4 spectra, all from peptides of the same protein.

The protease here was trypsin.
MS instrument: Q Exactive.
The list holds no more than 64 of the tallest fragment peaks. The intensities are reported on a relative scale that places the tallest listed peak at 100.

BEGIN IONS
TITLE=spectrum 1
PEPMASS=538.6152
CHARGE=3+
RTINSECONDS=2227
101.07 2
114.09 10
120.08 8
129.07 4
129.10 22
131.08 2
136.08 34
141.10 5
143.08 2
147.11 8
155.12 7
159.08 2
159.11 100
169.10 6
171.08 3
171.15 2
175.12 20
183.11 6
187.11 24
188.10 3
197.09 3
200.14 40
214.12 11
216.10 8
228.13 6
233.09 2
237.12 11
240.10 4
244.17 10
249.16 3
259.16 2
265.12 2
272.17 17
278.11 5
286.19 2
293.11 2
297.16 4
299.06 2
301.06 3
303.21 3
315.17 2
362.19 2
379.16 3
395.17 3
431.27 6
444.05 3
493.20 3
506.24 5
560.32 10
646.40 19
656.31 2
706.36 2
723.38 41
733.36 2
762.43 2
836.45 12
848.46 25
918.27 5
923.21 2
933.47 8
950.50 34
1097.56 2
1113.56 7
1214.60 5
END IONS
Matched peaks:
a2: 159.11
y5: 723.38
Y immonium: 136.08
y7: 950.50
b2: 187.11
y1: 175.12
y6: 836.45
int. VN: 214.12
int. TY-CO: 237.12
y4: 560.32
int. NT: 216.10
y7-NH3: 933.47
y8: 1113.56
y3: 431.27
b2-H2O: 169.10
y9: 1214.60
int. YN: 278.11
int. NTY: 379.16
y2: 303.21
int. NTYN: 493.20
int. NT-CO: 188.10
int. YE: 293.11
int. TY: 265.12
y5-NH3: 706.36
y2-NH3: 286.19
y5^2+: 362.19
y10-NH3^2+: 656.31
Q immonium: 101.07
Match: SVVNTYNIYEQKR
Estimated confidence: secure
Competing matches: none close
Probable co-eluting peptide: NISDFRVPK, charge 2, m/z 538.30; its peaks: y1 147.11, b2 228.13, y2 244.17, b3 315.17, y5 646.40, b6 733.36, y7 848.46

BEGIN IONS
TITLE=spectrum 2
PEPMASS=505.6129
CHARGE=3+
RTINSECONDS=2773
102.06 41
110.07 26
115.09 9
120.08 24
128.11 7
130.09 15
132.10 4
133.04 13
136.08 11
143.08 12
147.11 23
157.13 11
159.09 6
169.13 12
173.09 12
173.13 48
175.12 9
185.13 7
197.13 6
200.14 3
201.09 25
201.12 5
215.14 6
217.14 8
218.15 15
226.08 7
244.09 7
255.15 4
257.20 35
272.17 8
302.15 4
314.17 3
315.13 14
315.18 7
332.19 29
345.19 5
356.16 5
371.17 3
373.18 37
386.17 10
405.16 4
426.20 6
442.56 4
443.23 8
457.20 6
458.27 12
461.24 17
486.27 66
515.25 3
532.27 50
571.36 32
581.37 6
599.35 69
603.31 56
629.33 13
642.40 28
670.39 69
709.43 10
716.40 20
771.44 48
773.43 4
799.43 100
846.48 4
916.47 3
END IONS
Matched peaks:
b7: 799.43
b6: 670.39
b5: 599.35
b4: 486.27
y6: 603.31
y5: 532.27
a7: 771.44
E immonium: 102.06
b3: 373.18
a5: 571.36
y3: 332.19
a6: 642.40
int. AE: 201.09
y1: 147.11
y7: 716.40
y4: 461.24
y2: 218.15
y1-NH3: 130.09
int. AEN: 315.13
int. AA: 143.08
a4: 458.27
int. AE-CO: 173.09
int. LA-CO: 157.13
int. AAEN: 386.17
int. AA-CO: 115.09
y4-H2O: 443.23
int. LA: 185.13
int. EN: 244.09
int. EN-H2O: 226.08
b3-NH3: 356.16
y2-NH3: 201.12
a3: 345.19
y5-NH3: 515.25
y2-H2O: 200.14
y9: 916.47
int. LAE: 314.17
Match: RSELLAELAAENAK
Estimated confidence: secure
Competing matches: none close

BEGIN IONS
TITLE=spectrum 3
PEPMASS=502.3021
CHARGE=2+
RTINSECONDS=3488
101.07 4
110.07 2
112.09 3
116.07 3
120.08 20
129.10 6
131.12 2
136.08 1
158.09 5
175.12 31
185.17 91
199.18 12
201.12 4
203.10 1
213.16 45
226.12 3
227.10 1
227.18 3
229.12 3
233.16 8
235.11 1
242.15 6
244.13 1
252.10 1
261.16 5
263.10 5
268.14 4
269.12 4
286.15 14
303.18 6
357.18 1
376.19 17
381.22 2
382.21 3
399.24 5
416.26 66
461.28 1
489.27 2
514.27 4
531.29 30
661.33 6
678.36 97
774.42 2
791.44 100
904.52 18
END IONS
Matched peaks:
y6: 791.44
y5: 678.36
a2: 185.17
y3: 416.26
b2: 213.16
y1: 175.12
y4: 531.29
F immonium: 120.08
y7: 904.52
int. IFD: 376.19
y2-NH3: 286.15
int. LI-CO: 199.18
int. IF-CO: 233.16
y5-NH3: 661.33
y2: 303.18
int. LQ: 242.15
y3-NH3: 399.24
int. IF: 261.16
y1-NH3: 158.09
int. FD: 263.10
int. DL-CO: 201.12
y4-NH3: 514.27
Q immonium: 101.07
int. DL: 229.12
int. LI: 227.18
R-NH3 immonium: 112.09
y6-NH3: 774.42
int. LIFD: 489.27
int. DLQ: 357.18
Match: VLIFDLQR
Estimated confidence: secure
Competing matches: none close

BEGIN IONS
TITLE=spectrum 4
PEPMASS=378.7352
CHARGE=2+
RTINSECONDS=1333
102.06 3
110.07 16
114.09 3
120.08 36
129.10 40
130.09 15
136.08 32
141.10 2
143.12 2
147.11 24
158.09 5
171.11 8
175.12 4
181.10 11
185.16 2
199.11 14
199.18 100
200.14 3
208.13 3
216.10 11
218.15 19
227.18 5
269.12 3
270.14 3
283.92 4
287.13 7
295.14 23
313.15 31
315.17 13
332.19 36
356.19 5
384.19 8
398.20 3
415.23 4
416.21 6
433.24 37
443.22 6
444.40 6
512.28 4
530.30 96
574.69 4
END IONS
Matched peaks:
a2: 199.18
y5: 530.30
y1-H2O: 129.10
y4: 433.24
y3: 332.19
int. PTN: 313.15
y1: 147.11
int. PTN-H2O: 295.14
y2: 218.15
y1-NH3: 130.09
int. PT: 199.11
y3-NH3: 315.17
int. PT-H2O: 181.10
int. TN: 216.10
int. PT-CO: 171.11
int. PTNA: 384.19
int. TNA: 287.13
y4-NH3: 416.21
b2: 227.18
y4-H2O: 415.23
int. TNA-H2O: 269.12
y2-H2O: 200.14
Match: LIPTNAK
Estimated confidence: secure
Competing matches: none close

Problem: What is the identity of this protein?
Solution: Band 7 domain-containing protein (FUT82_07710, A0A0B7H018, Treponema phagedenis).

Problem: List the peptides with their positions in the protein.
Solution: LIPTNAK (63-69), VLIFDLQR (70-77), SVVNTYNIYEQKR (209-221), RSELLAELAAENAK (221-234).

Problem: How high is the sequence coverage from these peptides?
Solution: 14% coverage, from 41 of 295 residues.